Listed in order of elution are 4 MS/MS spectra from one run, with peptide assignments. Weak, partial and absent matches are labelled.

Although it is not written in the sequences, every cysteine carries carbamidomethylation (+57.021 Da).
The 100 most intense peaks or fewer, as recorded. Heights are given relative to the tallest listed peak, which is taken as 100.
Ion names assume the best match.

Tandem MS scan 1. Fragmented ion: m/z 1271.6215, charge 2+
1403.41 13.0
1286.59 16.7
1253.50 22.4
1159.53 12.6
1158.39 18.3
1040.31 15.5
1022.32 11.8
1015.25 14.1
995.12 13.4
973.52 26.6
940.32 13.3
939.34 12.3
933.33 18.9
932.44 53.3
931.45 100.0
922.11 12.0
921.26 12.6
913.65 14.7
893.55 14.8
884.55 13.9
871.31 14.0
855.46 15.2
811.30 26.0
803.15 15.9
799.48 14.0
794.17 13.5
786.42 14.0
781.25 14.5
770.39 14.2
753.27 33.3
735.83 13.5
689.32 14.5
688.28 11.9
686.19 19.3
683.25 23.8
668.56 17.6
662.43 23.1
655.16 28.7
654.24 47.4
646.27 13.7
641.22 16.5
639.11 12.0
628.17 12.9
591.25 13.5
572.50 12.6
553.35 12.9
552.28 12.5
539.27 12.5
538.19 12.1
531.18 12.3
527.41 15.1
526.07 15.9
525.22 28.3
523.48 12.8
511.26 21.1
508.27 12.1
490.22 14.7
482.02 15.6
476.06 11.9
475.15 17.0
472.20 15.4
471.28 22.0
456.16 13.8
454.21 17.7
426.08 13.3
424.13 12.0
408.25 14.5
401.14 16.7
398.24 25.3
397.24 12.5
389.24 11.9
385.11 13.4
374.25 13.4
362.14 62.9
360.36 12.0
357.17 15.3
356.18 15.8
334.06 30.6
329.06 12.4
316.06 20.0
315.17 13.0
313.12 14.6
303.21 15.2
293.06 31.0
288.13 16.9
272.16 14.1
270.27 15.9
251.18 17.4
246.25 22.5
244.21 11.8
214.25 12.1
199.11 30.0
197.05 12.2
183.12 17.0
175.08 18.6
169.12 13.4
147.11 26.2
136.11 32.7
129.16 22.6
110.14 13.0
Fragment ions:
H immonium	110.14
y1	175.08
b2	293.06
y2	303.21
b3-H2O	362.14
b5	552.28
b6	683.25
y5	689.32
y6	803.15
b7	811.30
b8-H2O	921.26
b8	939.34
y8	973.52
b9-H2O	1022.32
b9	1040.31
b11	1286.59
Putative peptide: (ac)-IHSGDMQQTVFGILGINEQEQR, 0.80

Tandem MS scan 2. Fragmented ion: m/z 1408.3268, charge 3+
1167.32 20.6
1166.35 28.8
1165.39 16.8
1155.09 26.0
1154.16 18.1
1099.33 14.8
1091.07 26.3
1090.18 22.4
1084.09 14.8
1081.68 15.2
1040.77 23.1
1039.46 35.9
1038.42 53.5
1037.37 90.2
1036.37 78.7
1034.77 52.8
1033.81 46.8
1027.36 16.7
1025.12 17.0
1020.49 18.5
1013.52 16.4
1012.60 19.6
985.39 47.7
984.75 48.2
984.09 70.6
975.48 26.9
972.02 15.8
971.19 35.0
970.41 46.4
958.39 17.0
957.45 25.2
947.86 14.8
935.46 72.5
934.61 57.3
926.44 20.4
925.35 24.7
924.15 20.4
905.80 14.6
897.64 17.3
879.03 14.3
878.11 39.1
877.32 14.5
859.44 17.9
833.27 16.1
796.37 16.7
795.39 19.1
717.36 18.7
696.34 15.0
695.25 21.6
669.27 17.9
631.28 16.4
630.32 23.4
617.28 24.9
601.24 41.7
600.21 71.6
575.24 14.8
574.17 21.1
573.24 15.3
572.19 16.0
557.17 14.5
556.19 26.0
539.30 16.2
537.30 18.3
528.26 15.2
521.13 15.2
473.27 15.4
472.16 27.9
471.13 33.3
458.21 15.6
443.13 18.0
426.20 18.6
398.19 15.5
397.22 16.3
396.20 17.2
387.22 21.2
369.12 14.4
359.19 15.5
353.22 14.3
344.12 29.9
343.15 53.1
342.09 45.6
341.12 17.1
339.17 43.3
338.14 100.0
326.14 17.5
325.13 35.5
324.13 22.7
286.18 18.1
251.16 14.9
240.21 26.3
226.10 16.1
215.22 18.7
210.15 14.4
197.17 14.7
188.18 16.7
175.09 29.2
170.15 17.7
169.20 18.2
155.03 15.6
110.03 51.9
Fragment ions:
H immonium	110.03
y1	175.09
b3-H2O	324.13
y2	338.14
b3	342.09
a4	443.13
b4	471.13
a5	572.19
b5	600.21
b11^2 or a6	669.27
y6	695.25
b15^2	877.32
b16^2	905.80
b17^2	934.61
b18^2	984.09
b19^2	1033.81
y9	1036.37
b9	1037.37
b9 iso1	1038.42
b20^2	1090.18
b21^2	1154.16
y10	1165.39
Putative peptide: GFHEEPQVLHYDADDGGVVLQPGM(ox)TFTVEPMLNAGDYR picked at isotope +2, 0.85
Bond coverage: 16 of 37; Stretches of unproven order: G1-H3, P6-L9, H10-D15, P22-V28, P30-L32, N33-D36

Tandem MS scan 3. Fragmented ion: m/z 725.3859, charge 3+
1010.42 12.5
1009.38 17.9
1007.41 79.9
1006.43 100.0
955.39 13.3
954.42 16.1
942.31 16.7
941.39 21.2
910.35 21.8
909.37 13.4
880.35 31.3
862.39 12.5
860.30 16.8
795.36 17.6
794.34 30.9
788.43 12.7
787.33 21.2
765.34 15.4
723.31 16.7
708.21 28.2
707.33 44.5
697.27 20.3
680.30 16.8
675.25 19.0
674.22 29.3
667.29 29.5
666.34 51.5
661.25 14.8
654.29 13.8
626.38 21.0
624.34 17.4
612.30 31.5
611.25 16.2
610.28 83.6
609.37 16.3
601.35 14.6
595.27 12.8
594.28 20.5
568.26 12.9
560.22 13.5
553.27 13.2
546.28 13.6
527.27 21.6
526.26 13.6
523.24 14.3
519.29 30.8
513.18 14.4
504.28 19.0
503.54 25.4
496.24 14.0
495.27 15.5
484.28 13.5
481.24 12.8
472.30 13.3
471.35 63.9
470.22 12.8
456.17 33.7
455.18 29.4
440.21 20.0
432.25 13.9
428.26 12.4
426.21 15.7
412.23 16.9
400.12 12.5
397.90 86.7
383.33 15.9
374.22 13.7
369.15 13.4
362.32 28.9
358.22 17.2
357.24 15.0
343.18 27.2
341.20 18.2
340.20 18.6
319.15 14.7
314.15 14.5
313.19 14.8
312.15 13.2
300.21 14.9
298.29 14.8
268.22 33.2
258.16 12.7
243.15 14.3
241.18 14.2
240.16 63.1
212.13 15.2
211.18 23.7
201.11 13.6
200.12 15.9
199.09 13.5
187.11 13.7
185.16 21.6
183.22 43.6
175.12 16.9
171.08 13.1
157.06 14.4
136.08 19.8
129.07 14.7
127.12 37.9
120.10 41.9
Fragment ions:
F immonium	120.10
b3-H2O	240.16
b3	258.16
b4	357.24
b5	470.22
b6	626.38
Putative peptide: GAEVIRM(ox)IHTLLGETNFQK picked at isotope +1, 0.45 or DYYVANCLLFKLNKGSLR, 0.05
More than one sequence is compatible with the scan.

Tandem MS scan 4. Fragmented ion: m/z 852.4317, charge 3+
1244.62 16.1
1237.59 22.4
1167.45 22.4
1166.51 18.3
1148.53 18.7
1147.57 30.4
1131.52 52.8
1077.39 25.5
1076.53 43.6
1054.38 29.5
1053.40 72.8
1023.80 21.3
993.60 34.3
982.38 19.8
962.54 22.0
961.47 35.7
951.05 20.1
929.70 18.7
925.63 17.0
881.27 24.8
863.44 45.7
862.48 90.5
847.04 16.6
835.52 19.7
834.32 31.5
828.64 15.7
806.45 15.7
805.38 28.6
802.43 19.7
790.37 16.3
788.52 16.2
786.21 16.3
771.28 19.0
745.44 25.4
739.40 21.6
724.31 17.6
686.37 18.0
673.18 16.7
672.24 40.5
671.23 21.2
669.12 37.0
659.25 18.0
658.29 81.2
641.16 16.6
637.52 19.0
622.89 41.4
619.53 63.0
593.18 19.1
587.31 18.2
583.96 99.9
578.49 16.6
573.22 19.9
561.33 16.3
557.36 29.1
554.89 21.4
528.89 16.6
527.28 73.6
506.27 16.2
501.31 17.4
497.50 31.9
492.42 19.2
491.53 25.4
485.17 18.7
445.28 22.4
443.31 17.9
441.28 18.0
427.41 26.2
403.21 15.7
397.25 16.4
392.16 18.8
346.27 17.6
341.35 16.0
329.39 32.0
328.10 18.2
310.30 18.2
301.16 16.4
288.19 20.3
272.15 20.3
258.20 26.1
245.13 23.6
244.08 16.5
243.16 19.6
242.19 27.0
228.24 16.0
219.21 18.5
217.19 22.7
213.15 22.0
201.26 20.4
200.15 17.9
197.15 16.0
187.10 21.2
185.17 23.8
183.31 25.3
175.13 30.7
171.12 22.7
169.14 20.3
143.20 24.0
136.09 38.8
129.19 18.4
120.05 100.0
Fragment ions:
F immonium	120.05
Y immonium	136.09
y1	175.13
b2	217.19
b11^2	619.53
y6	672.24
y13^2	739.40
b7 or b14^2	786.21
y10	1131.52
b11	1237.59
Putative peptide: ESLLTELAGYCEGFQAIPDTIAR picked at isotope +1, 0.25 or KPTVKDCLDYWEANYVNVALR picked at isotope +1, 0.20
More than one sequence is compatible with the scan.

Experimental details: Proteins were cut into peptides with trypsin. Data were collected on Orbitrap Fusion Lumos. Expect fragment mass errors of up to 0.5 m/z.